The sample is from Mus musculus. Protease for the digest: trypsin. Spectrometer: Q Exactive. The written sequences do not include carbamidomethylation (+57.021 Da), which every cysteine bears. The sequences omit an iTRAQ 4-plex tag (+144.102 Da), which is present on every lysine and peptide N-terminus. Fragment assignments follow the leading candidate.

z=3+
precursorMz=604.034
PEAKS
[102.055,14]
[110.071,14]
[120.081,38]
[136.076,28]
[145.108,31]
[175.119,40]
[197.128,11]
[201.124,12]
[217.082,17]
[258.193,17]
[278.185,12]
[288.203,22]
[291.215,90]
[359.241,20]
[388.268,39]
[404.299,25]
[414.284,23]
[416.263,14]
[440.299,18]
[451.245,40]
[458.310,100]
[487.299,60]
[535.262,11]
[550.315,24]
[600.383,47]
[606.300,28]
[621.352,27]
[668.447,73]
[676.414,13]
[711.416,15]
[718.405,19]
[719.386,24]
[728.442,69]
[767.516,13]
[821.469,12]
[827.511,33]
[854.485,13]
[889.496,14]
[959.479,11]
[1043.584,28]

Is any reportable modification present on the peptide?
No.

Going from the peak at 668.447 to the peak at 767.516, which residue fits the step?
They sit 99.069 apart, and that matches valine (V) (residue mass 99.068).

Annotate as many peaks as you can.
175.119 (y1 +R), 288.203 (y2 +L), 416.263 (y3 +Q), 487.299 (y4 +A), 600.383 (y5 +I), 728.442 (y6 +Q), 827.511 (y7 +V), 1043.584 (y9 +SE), 258.193 (b1 +I), 359.241 (b2 +T), 458.310 (b3 +V), 668.447 (b5 +PL), 767.516 (b6 +V), 711.416 (y6-NH3), 440.299 (b3-H2O), 197.128 (internal VP), 201.124 (internal TV), 217.082 (internal SE), 102.055 (immonium E), 145.108 (whole tag)

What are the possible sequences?
ITVPLVSEVQIAQLR
Match confidence: 99%

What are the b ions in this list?
b1, b2, b3, b5 and b6.